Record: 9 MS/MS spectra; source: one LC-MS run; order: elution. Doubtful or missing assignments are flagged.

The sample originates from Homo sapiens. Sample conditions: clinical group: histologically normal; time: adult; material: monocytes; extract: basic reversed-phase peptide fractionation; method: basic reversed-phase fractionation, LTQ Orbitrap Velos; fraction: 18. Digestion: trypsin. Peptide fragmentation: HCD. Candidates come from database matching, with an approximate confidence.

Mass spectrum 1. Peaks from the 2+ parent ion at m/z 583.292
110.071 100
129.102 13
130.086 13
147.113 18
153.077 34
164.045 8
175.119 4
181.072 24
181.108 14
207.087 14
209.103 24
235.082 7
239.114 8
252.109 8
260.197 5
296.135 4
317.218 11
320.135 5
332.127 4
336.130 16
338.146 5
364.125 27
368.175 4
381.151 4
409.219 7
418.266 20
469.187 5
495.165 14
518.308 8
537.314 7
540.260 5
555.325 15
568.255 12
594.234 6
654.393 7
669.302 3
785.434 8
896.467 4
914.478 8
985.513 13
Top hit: [Carbamyl]-HAEMVHTGLK
Reliability: 0.99
Source protein: Adenylyl cyclase-associated protein 1 (CAP1, Q01518); Species: Homo sapiens
What each peak is: {"110.071": "immonium H", "129.102": "y1-18", "130.086": "y1-17", "147.113": "y1", "153.077": "a1", "181.072": "b1", "239.114": "HT internal", "252.109": "b2", "260.197": "y2", "296.135": "HTG internal", "317.218": "y3", "332.127": "AEM internal", "368.175": "MVH internal", "381.151": "b3", "409.219": "HTGL internal", "418.266": "y4", "537.314": "y5-18", "555.325": "y5", "654.393": "y6", "785.434": "y7", "896.467": "y8-18", "914.478": "y8", "985.513": "y9"}

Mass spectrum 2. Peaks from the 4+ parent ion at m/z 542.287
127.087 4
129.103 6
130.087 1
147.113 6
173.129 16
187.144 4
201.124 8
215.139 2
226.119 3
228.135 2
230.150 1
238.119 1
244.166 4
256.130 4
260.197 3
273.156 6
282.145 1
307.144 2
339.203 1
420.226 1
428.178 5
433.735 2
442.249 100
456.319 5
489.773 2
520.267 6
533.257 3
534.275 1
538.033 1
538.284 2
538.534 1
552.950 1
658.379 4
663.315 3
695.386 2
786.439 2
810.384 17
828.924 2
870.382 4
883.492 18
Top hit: [Carbamyl]-KPLQPDELSHPARPPSEPK
Reliability: 0.60
Also possible: TVFVSERELDWAKVMVEK, probability 0.10
What each peak is (best match): {"129.103": "y1-18", "130.087": "y1-17", "147.113": "y1", "244.166": "y2", "489.773": "y9^2+", "538.033": "precursor-17^4+", "538.284": "precursor-17^4+ M+1", "538.534": "precursor-17^4+ M+2", "552.950": "y15^3+", "828.924": "y15^2+"}

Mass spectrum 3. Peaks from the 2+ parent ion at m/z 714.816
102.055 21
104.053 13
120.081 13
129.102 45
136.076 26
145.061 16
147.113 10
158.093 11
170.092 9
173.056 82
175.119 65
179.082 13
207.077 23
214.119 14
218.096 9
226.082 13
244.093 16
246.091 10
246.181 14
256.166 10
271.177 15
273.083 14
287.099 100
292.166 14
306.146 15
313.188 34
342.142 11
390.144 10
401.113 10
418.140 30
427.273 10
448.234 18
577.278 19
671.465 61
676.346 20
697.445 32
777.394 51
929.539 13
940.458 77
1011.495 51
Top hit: [Carbamyl]-ENMAYTVEC[Carbamidomethyl]LR
Reliability: 0.99
Source protein: Cytochrome b-c1 complex subunit 2, mitochondrial (UQCRC2, P22695); Species: Homo sapiens
What each peak is: {"102.055": "immonium E", "104.053": "immonium M", "136.076": "immonium Y", "145.061": "a1", "158.093": "y1-17", "173.056": "b1", "175.119": "y1", "218.096": "NM-28 internal", "246.091": "NM internal", "271.177": "y2-17", "287.099": "b2", "390.144": "a3", "401.113": "b3-17", "418.140": "b3", "448.234": "y3", "577.278": "y4", "676.346": "y5", "777.394": "y6", "940.458": "y7", "1011.495": "y8"}

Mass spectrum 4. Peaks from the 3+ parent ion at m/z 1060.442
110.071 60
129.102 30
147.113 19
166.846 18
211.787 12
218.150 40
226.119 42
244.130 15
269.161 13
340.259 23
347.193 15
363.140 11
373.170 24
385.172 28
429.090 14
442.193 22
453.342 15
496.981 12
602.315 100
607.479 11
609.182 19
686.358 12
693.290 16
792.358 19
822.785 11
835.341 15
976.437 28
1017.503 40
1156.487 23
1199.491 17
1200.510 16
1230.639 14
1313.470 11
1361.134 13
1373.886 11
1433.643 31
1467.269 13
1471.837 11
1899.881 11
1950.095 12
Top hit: [Carbamyl]-SLEC[Carbamidomethyl]VSHEVDSHYC[Carbamidomethyl]PSC[Carbamidomethyl]LENMPSAEAK
Reliability: 0.90
Source protein: Dynactin subunit 4 (DCTN4, Q9UJW0); Species: Homo sapiens
What each peak is: {"110.071": "immonium H", "129.102": "y1-18", "147.113": "y1", "218.150": "y2", "226.119": "b2-18", "244.130": "b2", "347.193": "y3", "373.170": "b3", "385.172": "PSAE internal", "602.315": "y6", "976.437": "y9", "1199.491": "b10", "1433.643": "y13"}

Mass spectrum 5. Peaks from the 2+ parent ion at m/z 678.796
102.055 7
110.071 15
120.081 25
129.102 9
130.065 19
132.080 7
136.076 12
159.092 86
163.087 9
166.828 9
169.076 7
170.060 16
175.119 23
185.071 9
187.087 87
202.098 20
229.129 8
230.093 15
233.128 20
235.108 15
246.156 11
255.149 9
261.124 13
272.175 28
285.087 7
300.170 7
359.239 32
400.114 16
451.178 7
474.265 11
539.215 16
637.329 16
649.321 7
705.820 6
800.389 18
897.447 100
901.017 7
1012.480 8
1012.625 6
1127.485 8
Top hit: [Carbamyl]-WDDPYYDIAR
Reliability: 0.99
Source protein: Rho GTPase-activating protein 1 (ARHGAP1, Q07960); Species: Homo sapiens
What each peak is: {"136.076": "immonium Y", "159.092": "immonium W", "175.119": "y1", "202.098": "a1", "229.129": "y2-17", "230.093": "b1", "233.128": "PY-28 internal", "246.156": "y2", "261.124": "PY internal", "359.239": "y3", "474.265": "y4", "539.215": "DPYY internal", "637.329": "y5", "800.389": "y6", "897.447": "y7", "1012.480": "y8", "1127.485": "y9"}

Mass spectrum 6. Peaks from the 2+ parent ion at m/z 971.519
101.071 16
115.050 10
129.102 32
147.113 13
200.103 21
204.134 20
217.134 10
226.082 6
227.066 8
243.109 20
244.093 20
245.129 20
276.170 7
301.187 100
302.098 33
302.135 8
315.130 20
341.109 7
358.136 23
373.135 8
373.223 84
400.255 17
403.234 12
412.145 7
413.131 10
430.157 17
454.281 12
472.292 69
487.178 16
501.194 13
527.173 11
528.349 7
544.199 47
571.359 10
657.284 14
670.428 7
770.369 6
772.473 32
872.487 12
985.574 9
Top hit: [Carbamyl]-AQDEGLLSDVVPFKVPGK
Reliability: 0.99
Source protein: Trifunctional enzyme subunit beta, mitochondrial (HADHB, P55084); Species: Homo sapiens
What each peak is: {"101.071": "immonium Q", "115.050": "b1", "129.102": "y1-18", "147.113": "y1", "204.134": "y2", "217.134": "PF-28 internal", "226.082": "b2-17", "243.109": "b2", "244.093": "QD internal", "245.129": "PF internal", "276.170": "FK internal", "301.187": "y3", "302.098": "DEG internal", "302.135": "SDV internal", "341.109": "b3-17", "358.136": "b3", "373.135": "QDE internal", "373.223": "PFK internal", "400.255": "y4", "430.157": "QDEG internal", "472.292": "VPFK internal", "487.178": "b4", "527.173": "b5-17", "528.349": "y5", "544.199": "b5", "657.284": "b6", "770.369": "b7", "772.473": "y7"}

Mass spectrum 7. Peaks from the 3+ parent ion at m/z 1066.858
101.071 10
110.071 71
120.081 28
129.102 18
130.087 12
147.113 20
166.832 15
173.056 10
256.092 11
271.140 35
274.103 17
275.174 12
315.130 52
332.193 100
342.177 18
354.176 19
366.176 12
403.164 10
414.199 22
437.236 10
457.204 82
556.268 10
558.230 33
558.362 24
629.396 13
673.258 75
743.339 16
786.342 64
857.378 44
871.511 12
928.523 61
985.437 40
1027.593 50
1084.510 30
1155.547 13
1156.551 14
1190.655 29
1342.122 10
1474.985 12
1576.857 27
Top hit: [Carbamyl]-ETFHDIAQVASEFPGAQHYVGGNAALIGQK
Reliability: 0.99
Source protein: ADP-dependent glucokinase (ADPGK, Q9BRR6); Species: Homo sapiens
What each peak is: {"101.071": "immonium Q", "110.071": "immonium H", "120.081": "immonium F", "129.102": "y1-18", "130.087": "y1-17", "147.113": "y1", "173.056": "b1", "256.092": "b2-18", "274.103": "b2", "275.174": "y2", "332.193": "y3", "354.176": "PGAQ internal", "366.176": "HDI internal", "403.164": "b3-18", "558.230": "b4", "558.362": "y5", "629.396": "y6", "673.258": "b5", "786.342": "b6", "857.378": "b7", "928.523": "y10", "985.437": "b8", "1027.593": "y11", "1084.510": "b9", "1155.547": "b10", "1156.551": "b10 M+1", "1190.655": "y12"}

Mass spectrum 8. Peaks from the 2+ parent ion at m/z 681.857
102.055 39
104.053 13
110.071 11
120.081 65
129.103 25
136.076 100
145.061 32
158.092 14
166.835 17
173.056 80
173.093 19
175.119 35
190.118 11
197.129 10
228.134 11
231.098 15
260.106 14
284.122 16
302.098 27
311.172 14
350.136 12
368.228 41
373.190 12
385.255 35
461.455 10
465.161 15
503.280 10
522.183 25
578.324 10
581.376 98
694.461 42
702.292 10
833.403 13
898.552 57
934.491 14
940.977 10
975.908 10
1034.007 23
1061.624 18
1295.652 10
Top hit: [Carbamyl]-EEYGFLPVPLR
Reliability: 0.99
Source protein: Procollagen galactosyltransferase 1 (COLGALT1, Q8NBJ5); Species: Homo sapiens
What each peak is: {"102.055": "immonium E", "120.081": "immonium F", "136.076": "immonium Y", "145.061": "a1", "158.092": "y1-17", "173.056": "b1", "175.119": "y1", "197.129": "PV internal", "302.098": "b2", "350.136": "EYG internal", "368.228": "y3-17", "385.255": "y3", "465.161": "b3", "522.183": "b4", "581.376": "y5", "694.461": "y6", "898.552": "y8", "1061.624": "y9"}

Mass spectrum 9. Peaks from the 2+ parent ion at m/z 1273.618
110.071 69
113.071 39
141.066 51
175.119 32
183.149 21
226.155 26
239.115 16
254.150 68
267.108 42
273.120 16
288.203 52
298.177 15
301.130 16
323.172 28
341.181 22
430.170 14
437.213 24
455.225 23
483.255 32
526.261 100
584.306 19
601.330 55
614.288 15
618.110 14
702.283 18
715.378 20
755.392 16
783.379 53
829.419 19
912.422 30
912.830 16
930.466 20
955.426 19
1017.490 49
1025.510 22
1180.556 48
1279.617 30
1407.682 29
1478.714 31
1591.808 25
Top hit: [Carbamyl]-PLSNAYHELAQVYSTNNPSELR
Reliability: 0.99
Source protein: COP9 signalosome complex subunit 3 (COPS3, Q9UNS2); Species: Homo sapiens
What each peak is: {"110.071": "immonium H", "113.071": "a1", "141.066": "b1", "175.119": "y1", "226.155": "a2", "239.115": "HE-28 internal", "254.150": "b2", "267.108": "HE internal", "273.120": "SNA internal", "288.203": "y2", "301.130": "YH internal", "323.172": "b3-18", "341.181": "b3", "430.170": "YHE internal", "437.213": "b4-18", "455.225": "b4", "526.261": "b5", "584.306": "y5-17", "601.330": "y5", "715.378": "y6", "829.419": "y7", "930.466": "y8", "955.426": "b8", "1017.490": "y9", "1180.556": "y10", "1279.617": "y11", "1407.682": "y12", "1478.714": "y13", "1591.808": "y14"}